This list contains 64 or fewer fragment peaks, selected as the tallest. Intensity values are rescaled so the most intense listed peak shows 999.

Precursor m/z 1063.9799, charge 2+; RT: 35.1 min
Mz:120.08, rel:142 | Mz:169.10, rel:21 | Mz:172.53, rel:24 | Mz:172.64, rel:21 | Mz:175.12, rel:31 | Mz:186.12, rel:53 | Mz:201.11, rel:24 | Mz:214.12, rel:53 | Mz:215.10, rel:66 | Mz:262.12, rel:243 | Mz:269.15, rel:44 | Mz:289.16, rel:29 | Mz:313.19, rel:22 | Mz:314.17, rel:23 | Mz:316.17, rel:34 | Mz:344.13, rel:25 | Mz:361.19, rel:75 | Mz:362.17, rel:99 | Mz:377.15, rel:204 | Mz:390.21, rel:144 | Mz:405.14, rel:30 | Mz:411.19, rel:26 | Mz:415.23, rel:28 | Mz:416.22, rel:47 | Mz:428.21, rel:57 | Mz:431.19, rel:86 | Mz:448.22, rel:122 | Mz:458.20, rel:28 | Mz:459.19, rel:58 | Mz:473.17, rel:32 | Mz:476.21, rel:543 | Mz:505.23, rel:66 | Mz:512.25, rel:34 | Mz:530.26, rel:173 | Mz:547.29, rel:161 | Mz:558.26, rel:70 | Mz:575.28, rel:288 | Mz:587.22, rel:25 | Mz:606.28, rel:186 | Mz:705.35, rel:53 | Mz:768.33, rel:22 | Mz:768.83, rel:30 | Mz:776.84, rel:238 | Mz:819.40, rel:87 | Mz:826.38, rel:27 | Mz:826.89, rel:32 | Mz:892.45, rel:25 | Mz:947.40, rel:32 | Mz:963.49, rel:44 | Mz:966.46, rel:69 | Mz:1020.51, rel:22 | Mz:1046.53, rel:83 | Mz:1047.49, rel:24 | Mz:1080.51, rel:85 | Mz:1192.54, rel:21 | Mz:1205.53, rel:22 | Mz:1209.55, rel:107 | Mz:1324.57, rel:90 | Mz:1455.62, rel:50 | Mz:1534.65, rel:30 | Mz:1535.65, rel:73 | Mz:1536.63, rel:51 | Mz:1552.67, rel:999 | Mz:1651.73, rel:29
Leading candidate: VDFNVPMDENFNVTDTNR
Conf.: 0.99
Modified residues: none
Theoretical neutral mass: 2125.9375 Da
Backbone bonds with an ion: 16 of 17
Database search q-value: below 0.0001
Protein: Phosphoglycerate kinase (pgk, F0RHC6)
Protein positions: 18-35
Precursor neutral mass: 2125.945 Da
Peak identities: y13 at 1552.67, b4 at 476.21, b5 at 575.28, FN internal at 262.12, y13(2+) at 776.84, DFN internal at 377.15, y5 at 606.28, a5 at 547.29, y3 at 390.21, immonium F at 120.08, a4 at 448.22, y10 at 1209.55, b3 at 362.17, y11 at 1324.57, y7 at 819.40, y9 at 1080.51, FNV internal at 361.19, y13-17 at 1535.65, b5-17 at 558.26, y8 at 966.46, b2 at 215.10, y4 at 505.23, b4-17 at 459.19, NV-28 internal at 186.12, y6 at 705.35, NV internal at 214.12, y12 at 1455.62, PMDE internal at 473.17, y1 at 175.12, y13-17(2+)+i at 768.83, y13-18 at 1534.65, y2 at 289.16, y14 at 1651.73, b4-18 at 458.20, y14(2+) at 826.38, PMD internal at 344.13, PMDEN internal at 587.22, y13-17(2+) at 768.33

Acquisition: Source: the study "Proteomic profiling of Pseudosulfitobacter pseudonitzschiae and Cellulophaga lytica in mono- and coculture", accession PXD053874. Species in the dataset: Cellulophaga lytica and Pseudosulfitobacter pseudonitzschiae. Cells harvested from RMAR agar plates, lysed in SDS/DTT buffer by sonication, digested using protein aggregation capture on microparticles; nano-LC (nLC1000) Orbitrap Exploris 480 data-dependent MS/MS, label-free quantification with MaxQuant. The sample: material: cells from agar colonies; medium: RMAR agar (1.2% agar). The sample was digested using trypsin. Setup: Orbitrap Exploris 480, HCD.